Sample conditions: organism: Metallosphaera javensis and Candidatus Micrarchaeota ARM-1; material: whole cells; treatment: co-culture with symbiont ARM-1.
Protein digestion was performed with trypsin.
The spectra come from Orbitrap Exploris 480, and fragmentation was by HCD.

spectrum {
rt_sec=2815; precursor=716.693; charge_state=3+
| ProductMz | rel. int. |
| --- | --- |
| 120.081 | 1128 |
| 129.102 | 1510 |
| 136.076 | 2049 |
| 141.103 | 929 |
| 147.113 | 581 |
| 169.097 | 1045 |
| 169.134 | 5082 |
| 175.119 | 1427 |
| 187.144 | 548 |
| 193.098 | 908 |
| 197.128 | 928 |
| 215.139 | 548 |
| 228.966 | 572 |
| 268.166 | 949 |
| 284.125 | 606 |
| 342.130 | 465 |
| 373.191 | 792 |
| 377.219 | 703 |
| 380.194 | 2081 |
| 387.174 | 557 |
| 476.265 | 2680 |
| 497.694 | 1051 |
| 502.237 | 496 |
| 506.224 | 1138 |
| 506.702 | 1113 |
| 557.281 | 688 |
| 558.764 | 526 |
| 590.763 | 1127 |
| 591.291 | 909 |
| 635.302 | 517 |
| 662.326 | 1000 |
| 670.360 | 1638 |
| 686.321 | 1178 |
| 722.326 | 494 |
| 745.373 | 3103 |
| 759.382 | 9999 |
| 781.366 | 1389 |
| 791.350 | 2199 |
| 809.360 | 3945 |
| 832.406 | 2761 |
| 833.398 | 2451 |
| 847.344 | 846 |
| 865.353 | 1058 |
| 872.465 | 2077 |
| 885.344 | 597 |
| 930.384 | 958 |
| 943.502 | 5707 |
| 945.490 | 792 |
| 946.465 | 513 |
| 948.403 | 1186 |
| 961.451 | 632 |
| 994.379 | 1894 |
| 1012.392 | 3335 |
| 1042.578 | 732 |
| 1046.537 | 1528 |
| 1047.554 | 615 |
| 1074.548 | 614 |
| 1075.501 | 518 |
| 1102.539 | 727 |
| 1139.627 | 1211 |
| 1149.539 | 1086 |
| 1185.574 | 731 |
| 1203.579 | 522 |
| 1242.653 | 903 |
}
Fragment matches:
Imm-F	120.081
y1-H2O	129.102
y1	147.113
int PED	342.130
y7^2+	373.191
b9^2+	502.237
b5	635.302
y13^2+	670.360
b6	722.326
y7	745.373
a7	781.366
b7-H2O	791.350
b7	809.360
y8	832.406
y9	945.490
y10	1046.537
a10	1074.548
b10	1102.539
b11-H2O	1185.574
b11	1203.579
y12	1242.653
Candidate: AREFMSSPPVTLSPEDSVAK
Reliability: confident, 99%
Monoisotopic mass: 2147.0569 Da; Explained intensity: 29%; Backbone bonds with an ion: 10 of 19; Neutral mass: 2147.057 Da
Apparently also in the isolation window: EGYKEEEM(+15.99)PVALPADGMIR, 3+, precursor 717.67. Ions: y1 175.119, y4 476.265, y5 591.291, y6 662.326, y7 759.382, b7 865.353, y8 872.465, y9 943.502, b8 1012.392, y10 1042.578, y11 1139.627